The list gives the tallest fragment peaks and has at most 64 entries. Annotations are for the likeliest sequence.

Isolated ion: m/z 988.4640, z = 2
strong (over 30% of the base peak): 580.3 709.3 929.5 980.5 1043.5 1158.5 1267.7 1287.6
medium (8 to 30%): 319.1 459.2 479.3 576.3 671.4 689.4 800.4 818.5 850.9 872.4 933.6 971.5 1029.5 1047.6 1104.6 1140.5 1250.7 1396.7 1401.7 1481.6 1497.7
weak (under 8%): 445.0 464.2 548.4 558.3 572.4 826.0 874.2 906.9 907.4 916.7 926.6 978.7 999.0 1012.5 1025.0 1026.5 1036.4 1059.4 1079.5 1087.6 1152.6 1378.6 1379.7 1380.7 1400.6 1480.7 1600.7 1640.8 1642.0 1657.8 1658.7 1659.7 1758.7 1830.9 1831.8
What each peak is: 319.1 -> y3, 479.3 -> y4, 580.3 -> y5, 709.3 -> y6, 872.4 -> y7, 929.5 -> y8, 1043.5 -> y9, 1158.5 -> y10, 1287.6 -> y11, 1400.6 -> y12, 1600.7 -> y14, 850.9 -> y15 2+, 906.9 -> y16 2+, 576.3 -> b5, 689.4 -> b6, 818.5 -> b7, 933.6 -> b8, 1047.6 -> b9, 1104.6 -> b10, 1267.7 -> b11, 1396.7 -> b12, 1497.7 -> b13, 1657.8 -> b14, 1026.5 -> y9-NH3, 1140.5 -> y10-H2O, 558.3 -> b5-H2O, 671.4 -> b6-H2O, 800.4 -> b7-H2O, 1029.5 -> b9-H2O, 1087.6 -> b10-NH3, 1250.7 -> b11-NH3, 1378.6 -> b12-H2O, 1379.7 -> b12-NH3, 1480.7 -> b13-NH3, 1640.8 -> b14-NH3, 548.4 -> a5, 1380.7 -> b12-NH3 isotope, 1642.0 -> b14-NH3 isotope, 1658.7 -> b14 isotope
Candidate peptides: {"YLVSLLEDNGYETC[+57.0215]TAK": "99%"}
Monoisotopic mass: 1974.9245 Da | Precursor error: -5.6 ppm | Cleavages seen: 13 of 16 | Protein match: Response regulator receiver protein (dsmv_0147, S7TTL2) | Observed mass: 1974.913 Da | Residues whose order the peaks leave open: S4-L5, T15-K17

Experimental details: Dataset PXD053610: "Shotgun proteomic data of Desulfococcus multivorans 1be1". Sample from Desulfococcus multivorans DSM 2059. Sample conditions: strain: 1be1 (DSM 2059); material: cells; extract: whole-cell lysate, tryptic digest (soluble proteins, shotgun). Digested with trypsin. The instrument used was Bruker Daltonics amaZon series. The fragment scans are low resolution (about ±0.5 m/z).